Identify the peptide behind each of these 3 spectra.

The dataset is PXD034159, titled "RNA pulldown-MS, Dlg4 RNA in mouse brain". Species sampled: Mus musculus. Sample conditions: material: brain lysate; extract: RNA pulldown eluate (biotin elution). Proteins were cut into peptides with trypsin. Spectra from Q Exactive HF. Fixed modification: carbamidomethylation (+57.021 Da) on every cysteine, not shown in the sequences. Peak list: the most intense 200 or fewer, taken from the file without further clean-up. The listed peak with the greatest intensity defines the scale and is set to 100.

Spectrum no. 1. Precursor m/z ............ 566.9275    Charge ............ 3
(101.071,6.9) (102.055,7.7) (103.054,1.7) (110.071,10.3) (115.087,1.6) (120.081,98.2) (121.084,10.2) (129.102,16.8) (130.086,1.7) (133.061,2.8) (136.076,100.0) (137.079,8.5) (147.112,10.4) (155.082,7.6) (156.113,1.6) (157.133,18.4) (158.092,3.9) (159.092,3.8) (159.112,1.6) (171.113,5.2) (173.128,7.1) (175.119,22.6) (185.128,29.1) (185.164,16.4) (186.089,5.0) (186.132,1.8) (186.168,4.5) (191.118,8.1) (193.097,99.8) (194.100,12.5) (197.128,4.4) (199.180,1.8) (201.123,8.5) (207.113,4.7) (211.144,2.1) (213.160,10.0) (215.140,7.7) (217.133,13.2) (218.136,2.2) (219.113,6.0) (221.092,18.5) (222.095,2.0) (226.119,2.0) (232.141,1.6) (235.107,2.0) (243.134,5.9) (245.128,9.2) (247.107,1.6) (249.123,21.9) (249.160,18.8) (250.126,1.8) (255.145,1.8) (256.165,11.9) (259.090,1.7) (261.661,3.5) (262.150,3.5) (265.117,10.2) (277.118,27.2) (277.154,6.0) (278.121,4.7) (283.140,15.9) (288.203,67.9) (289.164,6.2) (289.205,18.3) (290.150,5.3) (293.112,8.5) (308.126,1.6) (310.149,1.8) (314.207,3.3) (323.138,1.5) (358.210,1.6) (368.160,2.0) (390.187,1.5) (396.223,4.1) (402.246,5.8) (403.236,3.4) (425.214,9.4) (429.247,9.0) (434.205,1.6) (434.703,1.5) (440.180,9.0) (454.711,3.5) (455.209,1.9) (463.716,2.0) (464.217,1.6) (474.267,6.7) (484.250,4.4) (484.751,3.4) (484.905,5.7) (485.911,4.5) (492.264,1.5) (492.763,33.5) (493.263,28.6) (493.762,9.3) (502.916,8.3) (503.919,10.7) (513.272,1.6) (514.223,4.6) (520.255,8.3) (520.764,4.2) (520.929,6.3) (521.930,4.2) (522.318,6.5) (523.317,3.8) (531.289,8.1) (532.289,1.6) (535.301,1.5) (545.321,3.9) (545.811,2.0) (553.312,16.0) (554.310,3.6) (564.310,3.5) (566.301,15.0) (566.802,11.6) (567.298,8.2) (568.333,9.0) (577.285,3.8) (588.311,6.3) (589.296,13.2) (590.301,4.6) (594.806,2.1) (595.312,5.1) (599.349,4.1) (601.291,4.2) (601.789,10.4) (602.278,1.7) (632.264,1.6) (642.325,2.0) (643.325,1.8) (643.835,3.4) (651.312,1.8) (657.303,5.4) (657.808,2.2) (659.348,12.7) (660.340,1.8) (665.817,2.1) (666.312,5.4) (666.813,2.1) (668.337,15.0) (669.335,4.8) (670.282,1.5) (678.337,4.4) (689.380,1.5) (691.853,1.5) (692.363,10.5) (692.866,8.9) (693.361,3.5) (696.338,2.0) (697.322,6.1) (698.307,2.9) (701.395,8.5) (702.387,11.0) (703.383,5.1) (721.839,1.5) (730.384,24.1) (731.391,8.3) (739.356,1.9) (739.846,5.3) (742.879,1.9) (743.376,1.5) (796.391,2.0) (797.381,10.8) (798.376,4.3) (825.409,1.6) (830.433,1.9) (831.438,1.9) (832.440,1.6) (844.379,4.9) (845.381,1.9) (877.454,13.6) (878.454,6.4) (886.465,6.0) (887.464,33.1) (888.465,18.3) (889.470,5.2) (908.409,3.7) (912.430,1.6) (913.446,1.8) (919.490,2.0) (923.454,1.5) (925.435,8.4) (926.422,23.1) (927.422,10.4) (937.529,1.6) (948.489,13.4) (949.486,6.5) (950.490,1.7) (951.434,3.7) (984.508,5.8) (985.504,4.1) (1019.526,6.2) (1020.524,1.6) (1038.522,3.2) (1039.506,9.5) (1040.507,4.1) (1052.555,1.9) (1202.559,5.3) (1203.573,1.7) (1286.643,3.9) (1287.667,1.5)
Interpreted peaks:
- 102.06: Imm-E
- 120.08: Imm-F
- 121.08: Imm-F iso1
- 136.08: Imm-Y
- 137.08: Imm-Y iso1
- 158.09: y1-NH3
- 175.12: y1
- 193.10: a2
- 194.10: a2 iso1
- 221.09: b2
- 222.10: b2 iso1
- 245.13: y2-NH3
- 262.15: y2
- 277.15: y4++
- 368.16: b3
- 390.19: y6-H2O++
- 425.21: y3
- 440.18: internal YFE
- 454.71: y7-H2O++
- 455.21: y7-H2O++ iso1
- 463.72: y7++
- 464.22: y7++ iso1
- 520.26: y8++
- 535.30: y4-H2O
- 553.31: y4
- 554.31: y4 iso1
- 601.79: y9++
- 651.31: y5-NH3
- 657.30: y10-H2O++
- 657.81: y10-H2O++ iso1
- 666.31: y10++
- 666.81: y10++ iso1
- 668.34: y5
- 669.34: y5 iso1
- 739.85: y11++
- 797.38: y6
- 908.41: y7-H2O
- 926.42: y7
- 927.42: y7 iso1
- 1039.51: y8
- 1040.51: y8 iso1
- 1202.56: y9
ID: GYFEYIEEDKYSR (confidence 99%)
Mods: none
Theoretical neutral mass: 1697.7573 Da
Cleavages seen: 11 of 12
Taxon: Mus musculus

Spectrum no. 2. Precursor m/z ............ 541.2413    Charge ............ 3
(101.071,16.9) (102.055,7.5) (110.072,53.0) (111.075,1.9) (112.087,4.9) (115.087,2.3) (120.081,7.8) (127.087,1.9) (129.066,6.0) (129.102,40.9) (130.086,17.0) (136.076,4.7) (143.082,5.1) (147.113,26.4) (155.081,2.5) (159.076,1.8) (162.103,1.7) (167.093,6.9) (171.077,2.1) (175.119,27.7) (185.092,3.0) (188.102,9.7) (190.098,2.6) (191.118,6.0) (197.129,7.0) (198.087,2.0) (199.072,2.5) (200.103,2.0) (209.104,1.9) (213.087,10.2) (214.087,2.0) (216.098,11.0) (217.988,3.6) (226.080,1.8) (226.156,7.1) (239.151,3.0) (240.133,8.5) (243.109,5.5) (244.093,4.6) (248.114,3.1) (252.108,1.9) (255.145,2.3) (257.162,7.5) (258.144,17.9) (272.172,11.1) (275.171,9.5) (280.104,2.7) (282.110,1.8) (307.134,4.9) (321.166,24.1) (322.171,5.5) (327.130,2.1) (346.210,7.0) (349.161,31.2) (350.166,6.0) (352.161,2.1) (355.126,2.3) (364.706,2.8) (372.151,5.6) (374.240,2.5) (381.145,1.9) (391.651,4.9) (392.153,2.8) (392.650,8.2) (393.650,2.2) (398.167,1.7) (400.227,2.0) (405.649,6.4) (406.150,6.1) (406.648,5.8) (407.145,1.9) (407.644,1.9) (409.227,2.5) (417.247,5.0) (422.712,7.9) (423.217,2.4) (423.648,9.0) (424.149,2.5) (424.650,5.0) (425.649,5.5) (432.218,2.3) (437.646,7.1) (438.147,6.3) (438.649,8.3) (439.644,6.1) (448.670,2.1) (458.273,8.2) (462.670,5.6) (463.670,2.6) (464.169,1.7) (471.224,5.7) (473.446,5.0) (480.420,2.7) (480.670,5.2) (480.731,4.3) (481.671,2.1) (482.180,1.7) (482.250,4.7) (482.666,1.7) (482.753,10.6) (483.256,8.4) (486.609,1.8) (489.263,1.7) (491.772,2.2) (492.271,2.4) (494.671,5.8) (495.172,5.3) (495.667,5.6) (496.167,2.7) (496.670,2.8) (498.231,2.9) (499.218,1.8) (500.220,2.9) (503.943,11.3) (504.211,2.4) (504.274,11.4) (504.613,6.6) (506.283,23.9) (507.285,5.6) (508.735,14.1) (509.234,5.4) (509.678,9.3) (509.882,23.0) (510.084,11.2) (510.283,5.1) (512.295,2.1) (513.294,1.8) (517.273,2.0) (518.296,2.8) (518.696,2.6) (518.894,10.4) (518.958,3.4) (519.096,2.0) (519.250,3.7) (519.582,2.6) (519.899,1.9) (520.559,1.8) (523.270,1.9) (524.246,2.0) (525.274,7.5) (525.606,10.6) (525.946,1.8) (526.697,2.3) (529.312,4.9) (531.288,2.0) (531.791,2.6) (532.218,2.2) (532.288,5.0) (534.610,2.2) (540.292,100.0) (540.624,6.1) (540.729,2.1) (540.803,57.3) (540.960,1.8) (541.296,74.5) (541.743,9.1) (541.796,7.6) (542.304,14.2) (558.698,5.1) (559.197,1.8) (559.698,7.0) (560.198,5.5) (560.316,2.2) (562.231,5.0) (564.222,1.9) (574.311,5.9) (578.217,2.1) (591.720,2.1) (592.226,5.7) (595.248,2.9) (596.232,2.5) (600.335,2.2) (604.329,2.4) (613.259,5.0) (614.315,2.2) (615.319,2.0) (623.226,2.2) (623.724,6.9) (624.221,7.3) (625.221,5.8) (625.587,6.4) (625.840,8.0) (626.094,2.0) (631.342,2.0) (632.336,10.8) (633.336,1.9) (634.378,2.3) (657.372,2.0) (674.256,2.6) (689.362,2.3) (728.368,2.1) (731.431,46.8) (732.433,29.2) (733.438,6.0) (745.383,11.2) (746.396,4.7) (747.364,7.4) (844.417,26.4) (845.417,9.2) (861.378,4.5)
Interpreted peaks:
- 101.07: Imm-Q
- 129.10: y1-H2O
- 130.09: y1-NH3
- 147.11: y1
- 188.10: a2
- 198.09: b2-H2O
- 199.07: b2-NH3
- 216.10: b2
- 257.16: y2-H2O
- 258.14: y2-NH3
- 275.17: y2
- 346.21: y3
- 417.25: y4
- 422.71: y8++
- 423.22: y8++ iso1
- 518.30: y5
- 613.26: b6-H2O
- 632.34: y6
- 633.34: y6 iso1
- 747.36: y7
- 844.42: y8
- 845.42: y8 iso1
ID: NTDQATM[+15.9949]PDNTAAQK (confidence 99%)
Mods: oxidation on M7
Theoretical neutral mass: 1620.7050 Da
Cleavages seen: 9 of 14
Taxon: Mus musculus

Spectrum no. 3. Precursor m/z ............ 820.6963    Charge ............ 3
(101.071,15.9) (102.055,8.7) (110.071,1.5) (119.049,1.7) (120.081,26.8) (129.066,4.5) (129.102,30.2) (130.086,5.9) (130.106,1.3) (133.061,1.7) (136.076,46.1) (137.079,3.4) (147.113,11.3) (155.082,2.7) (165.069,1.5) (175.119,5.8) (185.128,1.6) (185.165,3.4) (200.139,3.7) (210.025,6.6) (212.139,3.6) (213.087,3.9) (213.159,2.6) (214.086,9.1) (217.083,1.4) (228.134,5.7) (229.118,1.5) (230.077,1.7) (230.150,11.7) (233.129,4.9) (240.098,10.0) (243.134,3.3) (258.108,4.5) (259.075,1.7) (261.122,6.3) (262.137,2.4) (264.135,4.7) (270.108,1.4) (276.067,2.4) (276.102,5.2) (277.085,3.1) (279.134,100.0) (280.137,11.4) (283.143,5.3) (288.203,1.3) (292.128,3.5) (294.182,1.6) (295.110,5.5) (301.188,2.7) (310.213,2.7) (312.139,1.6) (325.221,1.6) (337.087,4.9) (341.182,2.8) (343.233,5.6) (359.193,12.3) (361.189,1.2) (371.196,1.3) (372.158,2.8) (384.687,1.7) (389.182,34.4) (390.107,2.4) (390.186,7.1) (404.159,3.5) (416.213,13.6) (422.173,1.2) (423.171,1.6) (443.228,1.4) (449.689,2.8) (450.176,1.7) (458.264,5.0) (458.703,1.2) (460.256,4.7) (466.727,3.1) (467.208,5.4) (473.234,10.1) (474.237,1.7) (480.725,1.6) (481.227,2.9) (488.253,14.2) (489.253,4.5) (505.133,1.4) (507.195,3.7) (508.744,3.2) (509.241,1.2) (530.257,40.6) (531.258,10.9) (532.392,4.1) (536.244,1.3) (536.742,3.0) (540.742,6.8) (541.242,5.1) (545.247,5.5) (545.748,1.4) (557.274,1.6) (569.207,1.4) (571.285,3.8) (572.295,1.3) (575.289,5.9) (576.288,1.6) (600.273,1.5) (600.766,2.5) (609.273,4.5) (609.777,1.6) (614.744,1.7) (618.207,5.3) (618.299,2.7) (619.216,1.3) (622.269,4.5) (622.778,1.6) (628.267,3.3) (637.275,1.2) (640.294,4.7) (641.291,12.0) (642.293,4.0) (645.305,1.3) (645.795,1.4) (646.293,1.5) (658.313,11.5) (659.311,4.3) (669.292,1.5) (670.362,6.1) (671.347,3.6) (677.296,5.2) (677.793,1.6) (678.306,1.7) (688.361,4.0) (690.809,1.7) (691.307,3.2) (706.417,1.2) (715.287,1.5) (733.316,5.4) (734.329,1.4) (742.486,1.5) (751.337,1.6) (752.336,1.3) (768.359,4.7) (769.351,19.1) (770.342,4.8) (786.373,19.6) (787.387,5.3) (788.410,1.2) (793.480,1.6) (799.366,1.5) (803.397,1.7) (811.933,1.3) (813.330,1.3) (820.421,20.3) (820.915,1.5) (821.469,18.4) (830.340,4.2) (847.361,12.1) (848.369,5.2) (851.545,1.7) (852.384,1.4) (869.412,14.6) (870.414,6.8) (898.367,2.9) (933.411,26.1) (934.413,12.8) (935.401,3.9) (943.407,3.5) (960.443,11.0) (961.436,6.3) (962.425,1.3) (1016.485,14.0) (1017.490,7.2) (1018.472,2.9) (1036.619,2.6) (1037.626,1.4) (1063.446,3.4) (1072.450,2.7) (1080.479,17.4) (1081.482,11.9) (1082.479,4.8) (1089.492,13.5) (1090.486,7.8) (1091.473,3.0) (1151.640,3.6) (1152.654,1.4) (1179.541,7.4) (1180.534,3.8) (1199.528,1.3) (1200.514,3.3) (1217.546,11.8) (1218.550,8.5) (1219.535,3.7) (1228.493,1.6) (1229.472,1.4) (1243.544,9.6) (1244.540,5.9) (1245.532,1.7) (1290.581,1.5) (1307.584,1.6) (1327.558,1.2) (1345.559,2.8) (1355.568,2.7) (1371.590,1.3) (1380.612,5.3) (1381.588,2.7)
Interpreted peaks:
- 101.07: Imm-Q
- 102.06: Imm-E
- 120.08: Imm-F
- 129.10: y1-H2O
- 130.09: y1-NH3
- 130.11: y1-H2O iso1
- 136.08: Imm-Y
- 137.08: Imm-Y iso1
- 147.11: y1
- 155.08: internal GP
- 200.14: internal NL-CO
- 212.14: b2-H2O
- 213.09: internal PD
- 228.13: internal NL
- 229.12: internal ID
- 230.08: internal DN
- 230.15: b2
- 240.10: internal EQ-H2O
- 243.13: internal LE
- 258.11: internal EQ
- 262.14: y2
- 264.14: internal QY-CO
- 270.11: internal GPD
- 276.07: internal DC
- 276.10: internal M[+15.9949]Q
- 292.13: internal QY
- 295.11: internal FM[+15.9949]
- 325.22: b3-H2O
- 341.18: y3-H2O
- 343.23: b3
- 359.19: y3
- 384.69: y8-H2O++
- 390.11: internal CDN
- 404.16: internal M[+15.9949]QQ
- 416.21: y4
- 423.17: internal FM[+15.9949]Q
- 458.26: b4
- 467.21: y9++
- 473.23: y5
- 474.24: y5 iso1
- 480.73: b8++
- 505.13: internal DCDN
- 508.74: y10-CH4SO++
- 509.24: y10-CH4SO++ iso1
- 530.26: y6
- 531.26: y6 iso1
- 536.24: b9-H2O++
- 536.74: b9-NH3++
- 540.74: y10++
- 541.24: y10++ iso1
- 545.25: b9++
- 545.75: b9++ iso1
- 600.27: b5-H2O
- 600.77: b10-NH3++
- 609.27: b10++
- 609.78: b10++ iso1
- 618.30: b5
- 622.27: y11++
- 641.29: y7-NH3
- 642.29: y7-NH3 iso1
- 658.31: y7
- 659.31: y7 iso1
- 677.30: y12-H2O++
- 677.79: y12-H2O++ iso1
- 690.81: b11++
- 733.32: b6
- 768.36: y8-H2O
- 769.35: y8-NH3
- 786.37: y8
- 799.37: precursor-CH4SO+++
- 830.34: b7-NH3
- 847.36: b7
- 848.37: b7 iso1
- 869.41: y9-CH4SO
- 870.41: y9-CH4SO iso1
- 933.41: y9
- 934.41: y9 iso1
- 943.41: b8-NH3
- 960.44: b8
- 1016.49: y10-CH4SO
- 1017.49: y10-CH4SO iso1
- 1063.45: y10-NH3
- 1072.45: b9-NH3
- 1080.48: y10
- 1081.48: y10 iso1
- 1082.48: y10 iso2
- 1089.49: b9
- 1090.49: b9 iso1
- 1091.47: b19-NH3++
- 1179.54: y11-CH4SO
- 1180.53: y11-CH4SO iso1
- 1199.53: b10-H2O
- 1200.51: b10-NH3
- 1217.55: b10
- 1218.55: b10 iso1
- 1243.54: y11
- 1244.54: y11 iso1
- 1371.59: y12
- 1380.61: b11
ID: TKIDCDNLEQYFM[+15.9949]QQGGGPDK (confidence 99%)
Mods: oxidation on M13
Theoretical neutral mass: 2459.0733 Da
Cleavages seen: 19 of 20
Taxon: Mus musculus